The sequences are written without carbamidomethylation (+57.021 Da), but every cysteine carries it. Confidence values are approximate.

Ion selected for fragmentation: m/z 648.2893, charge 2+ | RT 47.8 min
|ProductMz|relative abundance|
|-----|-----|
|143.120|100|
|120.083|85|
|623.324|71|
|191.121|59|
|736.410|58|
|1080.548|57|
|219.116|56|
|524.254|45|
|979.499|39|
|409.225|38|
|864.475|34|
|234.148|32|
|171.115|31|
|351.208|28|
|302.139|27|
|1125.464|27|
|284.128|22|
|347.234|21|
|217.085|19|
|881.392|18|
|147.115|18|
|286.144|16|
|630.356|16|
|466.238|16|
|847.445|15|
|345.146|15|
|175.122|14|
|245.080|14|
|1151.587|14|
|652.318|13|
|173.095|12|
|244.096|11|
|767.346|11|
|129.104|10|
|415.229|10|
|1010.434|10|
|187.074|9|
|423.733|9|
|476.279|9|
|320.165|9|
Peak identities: 143.120 a2 | 120.083 imm. F | 171.115 b2 | 351.208 y3 | 1125.464 y9 | 881.392 y7 | 147.115 y1 | 286.144 b3 | 466.238 y4 | 652.318 y5 | 767.346 y6 | 129.104 y1-18 | 1010.434 y8
Likeliest peptide: GLDENDWDGFK
Estimated probability: 0.99
Molecular formula: C57H78N14O21
Error: +13.5 ppm
Share of listed intensity explained: 34%
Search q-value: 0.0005
Taxon: Brochothrix thermosphacta
Observed mass: 1294.564 Da

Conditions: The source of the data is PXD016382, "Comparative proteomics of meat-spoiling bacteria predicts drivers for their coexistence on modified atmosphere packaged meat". The sample: material: bacterial cells; medium: meat simulation medium; time: exponential growth phase. For digestion, trypsin was used. Instrument: Q Exactive HF-X, HCD.